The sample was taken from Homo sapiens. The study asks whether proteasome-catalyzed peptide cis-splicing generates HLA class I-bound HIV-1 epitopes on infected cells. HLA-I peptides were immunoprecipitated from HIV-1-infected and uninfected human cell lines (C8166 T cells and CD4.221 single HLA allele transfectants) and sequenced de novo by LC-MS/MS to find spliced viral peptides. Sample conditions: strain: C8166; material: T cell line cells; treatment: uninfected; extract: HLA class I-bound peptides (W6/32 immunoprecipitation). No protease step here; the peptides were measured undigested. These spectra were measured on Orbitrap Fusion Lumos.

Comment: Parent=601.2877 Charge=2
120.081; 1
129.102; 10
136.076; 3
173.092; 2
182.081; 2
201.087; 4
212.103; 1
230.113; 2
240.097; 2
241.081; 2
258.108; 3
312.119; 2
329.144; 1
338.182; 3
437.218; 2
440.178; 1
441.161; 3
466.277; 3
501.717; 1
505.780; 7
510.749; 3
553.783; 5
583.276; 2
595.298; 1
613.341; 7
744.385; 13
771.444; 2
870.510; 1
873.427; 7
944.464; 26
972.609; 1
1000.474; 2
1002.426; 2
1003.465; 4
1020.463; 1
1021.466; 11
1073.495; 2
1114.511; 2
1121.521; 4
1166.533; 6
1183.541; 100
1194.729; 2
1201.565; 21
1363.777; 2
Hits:
1) QEAEMFKRY	99%
Chemical formula: C53H80N14O16S
Precursor error: +0.9 ppm
Matched intensity: 39%
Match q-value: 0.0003
Protein match: Jouberin (AHI1, Q8N157)
Protein positions: 925-933
Organism: Homo sapiens
Measured neutral mass: 1200.561 Da
Stretches of unproven order: Q1-E2
Peak identities: 182.081: y1, 338.182: y2, 466.277: y3, 613.341: y4, 744.385: y5, 873.427: y6, 437.218: y6^2, 944.464: y7, 258.108: b2, 329.144: b3, 510.749: b8^2, 240.097: b2-18, 241.081: b2-17, 312.119: b3-17, 440.178: b4-18, 441.161: b4-17, 1003.465: b8-17, 230.113: a2, 1201.565: p, 120.081: Imm-F, 136.076: Imm-Y